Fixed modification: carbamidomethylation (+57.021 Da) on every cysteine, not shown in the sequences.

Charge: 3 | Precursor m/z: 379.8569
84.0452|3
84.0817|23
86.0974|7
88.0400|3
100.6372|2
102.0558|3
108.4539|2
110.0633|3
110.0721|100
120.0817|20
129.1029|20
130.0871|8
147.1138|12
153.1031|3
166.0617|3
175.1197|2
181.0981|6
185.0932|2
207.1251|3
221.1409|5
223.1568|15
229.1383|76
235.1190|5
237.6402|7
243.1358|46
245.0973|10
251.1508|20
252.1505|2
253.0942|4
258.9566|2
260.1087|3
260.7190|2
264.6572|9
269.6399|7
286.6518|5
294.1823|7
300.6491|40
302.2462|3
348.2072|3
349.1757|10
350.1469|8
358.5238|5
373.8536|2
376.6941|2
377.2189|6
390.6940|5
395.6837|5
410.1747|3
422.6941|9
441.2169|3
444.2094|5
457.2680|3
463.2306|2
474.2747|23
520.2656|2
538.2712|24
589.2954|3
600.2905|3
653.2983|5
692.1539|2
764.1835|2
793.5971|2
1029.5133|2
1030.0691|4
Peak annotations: y1 = 147.1138 | y2 = 294.1823 | y3 = 441.2169 | y4 = 538.2712 | y4^2+ = 269.6399 | y5 = 653.2983 | y6^2+ = 395.6837 | y7^2+ = 444.2094 | b2 = 251.1508 | b3 = 348.2072 | b4^2+ = 243.1358 | b5 = 600.2905 | b5^2+ = 300.6491 | b6^2+ = 349.1757 | b7^2+ = 422.6941 | y1-H2O = 129.1029 | y1-NH3 = 130.0871 | y3-CH4SO = 377.2189 | y4-CH4SO = 474.2747 | y4-CH4SO^2+ = 237.6402 | a2 = 223.1568 | precursor-CH4SO^3+ = 358.5238 | precursor-H2O^3+ = 373.8536 | internal PH-CO = 207.1251 | internal PH = 235.1190 | internal PM[Oxidation] = 245.0973 | internal HD = 253.0942 | internal PHD = 350.1469 | internal LPHD = 463.2306 | imm K-NH3 = 84.0817 | imm L/I = 86.0974 | imm D = 88.0400 | imm H = 110.0721 | imm F = 120.0817
Sequence: HLPHDPM[Oxidation]FK - secure, 99%
Chemical formula: C52H76N14O13S; Calculated monoisotopic mass: 1136.5437 Da; Precursor error: +4.5 ppm; Explained intensity: 74%; Backbone bonds with an ion: 7 of 8; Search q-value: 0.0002; Neutral mass: 1136.549 Da

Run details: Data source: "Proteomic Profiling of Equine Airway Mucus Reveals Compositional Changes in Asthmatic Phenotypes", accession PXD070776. Taxon: Equus caballus. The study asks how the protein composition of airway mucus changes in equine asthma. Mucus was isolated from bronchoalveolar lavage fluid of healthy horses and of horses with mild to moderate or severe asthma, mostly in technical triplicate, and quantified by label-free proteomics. The digesting enzyme was trypsin. Precursors were fragmented using HCD; instrument: Q Exactive HF.